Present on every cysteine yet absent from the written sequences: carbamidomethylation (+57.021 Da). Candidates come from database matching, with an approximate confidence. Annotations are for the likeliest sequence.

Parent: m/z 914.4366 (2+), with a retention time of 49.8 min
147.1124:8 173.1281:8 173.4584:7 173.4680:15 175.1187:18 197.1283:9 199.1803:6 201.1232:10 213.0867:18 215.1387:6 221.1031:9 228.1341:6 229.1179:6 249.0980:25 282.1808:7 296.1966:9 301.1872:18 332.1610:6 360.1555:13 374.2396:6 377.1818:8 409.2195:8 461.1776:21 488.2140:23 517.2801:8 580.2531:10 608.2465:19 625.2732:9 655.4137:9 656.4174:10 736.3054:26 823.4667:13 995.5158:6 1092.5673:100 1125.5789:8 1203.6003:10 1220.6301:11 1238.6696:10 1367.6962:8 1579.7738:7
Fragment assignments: 173.1281 -> int(TV-CO); 175.1187 -> y1; 197.1283 -> int(TI-H2O); 201.1232 -> int(TV); 213.0867 -> int(PD); 215.1387 -> int(TI); 221.1031 -> a2; 249.0980 -> b2; 360.1555 -> int(PDF); 409.2195 -> y3; 461.1776 -> b4; 488.2140 -> int(PDFQ); 580.2531 -> a5; 608.2465 -> b5; 736.3054 -> b6; 823.4667 -> y7; 995.5158 -> y9; 1092.5673 -> y10; 1203.6003 -> y11-NH3; 1220.6301 -> y11; 1367.6962 -> y12; 1579.7738 -> y14
Leading candidate: [Gln->pyro-Glu]-QHPDFQPGDTITVAYR (secure)
Modified residues: cyclisation to pyroglutamate on the N-terminus; Molecular formula: C82H118N22O26; Theoretical neutral mass: 1826.8588 Da; Precursor error: -0.1 ppm; Matched intensity: 71%; Cleavages seen: 8 of 15; Measured neutral mass: 1826.859 Da; Residues whose order the peaks leave open: Q1-H2, P3-D4, G8-D9, T10-V13, A14-Y15

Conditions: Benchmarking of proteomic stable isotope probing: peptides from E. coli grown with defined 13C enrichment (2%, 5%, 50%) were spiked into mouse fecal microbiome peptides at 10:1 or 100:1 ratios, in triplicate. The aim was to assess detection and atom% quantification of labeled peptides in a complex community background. Sample conditions: organism: mouse gut microbiome with Escherichia coli spike-in; material: feces peptides spiked with E. coli peptides; treatment: 13C-labeled E. coli peptide spike-in; dose: 2 atom% 13C. Digestion protease: trypsin. Instrument used: Orbitrap Fusion. Fragmentation used: HCD.